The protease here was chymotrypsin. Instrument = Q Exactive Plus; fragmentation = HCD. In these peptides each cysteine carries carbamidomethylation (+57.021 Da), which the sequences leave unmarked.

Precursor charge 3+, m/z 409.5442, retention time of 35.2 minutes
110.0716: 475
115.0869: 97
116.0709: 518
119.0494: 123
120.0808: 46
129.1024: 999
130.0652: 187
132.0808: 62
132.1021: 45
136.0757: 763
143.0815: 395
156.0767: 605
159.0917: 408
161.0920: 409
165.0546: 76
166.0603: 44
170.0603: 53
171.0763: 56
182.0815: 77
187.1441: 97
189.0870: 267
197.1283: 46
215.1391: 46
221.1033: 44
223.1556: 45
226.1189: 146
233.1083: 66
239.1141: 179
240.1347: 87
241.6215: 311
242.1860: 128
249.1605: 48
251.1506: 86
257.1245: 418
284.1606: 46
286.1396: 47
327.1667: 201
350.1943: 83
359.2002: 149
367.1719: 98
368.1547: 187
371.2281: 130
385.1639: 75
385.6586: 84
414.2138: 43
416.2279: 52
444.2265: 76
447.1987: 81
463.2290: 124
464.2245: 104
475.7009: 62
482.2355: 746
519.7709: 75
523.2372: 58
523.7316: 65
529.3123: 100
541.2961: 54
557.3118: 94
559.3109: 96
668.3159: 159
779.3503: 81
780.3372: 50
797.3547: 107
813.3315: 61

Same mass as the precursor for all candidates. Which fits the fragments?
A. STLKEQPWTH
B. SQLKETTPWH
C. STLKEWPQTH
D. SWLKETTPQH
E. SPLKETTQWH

The answer is STLKEWPQTH, option C. Matched fragment ions of the b and y series: 8 for A, 1 for B, 10 for C, 3 for D and 2 for E.

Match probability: 99%
Fragment ions: y1 = 156.0767 | y2 = 257.1245 | y4 = 482.2355 | y4²⁺ = 241.6215 | y5 = 668.3159 | y6 = 797.3547 | y7²⁺ = 463.2290 | y8²⁺ = 519.7709 | b2 = 189.0870 | b5 = 559.3109 | y2-H2O = 239.1141 | y3-H2O = 367.1719 | y3-NH3 = 368.1547 | y4-H2O = 464.2245 | y4-NH3²⁺ = 233.1083 | y6-H2O = 779.3503 | y6-NH3 = 780.3372 | b2-H2O = 171.0763 | b3-H2O = 284.1606 | b5-H2O = 541.2961 | a2 = 161.0920 | int(TL-CO) = 187.1441 | int(TL-H2O) = 197.1283 | int(TL) = 215.1391 | int(PQ) = 226.1189 | int(LK) = 242.1860 | int(PQT) = 327.1667 | int(LKE) = 371.2281 | int(KEW) = 444.2265 | int(LKEW) = 557.3118 | imm. H = 110.0716 | imm. W = 159.0917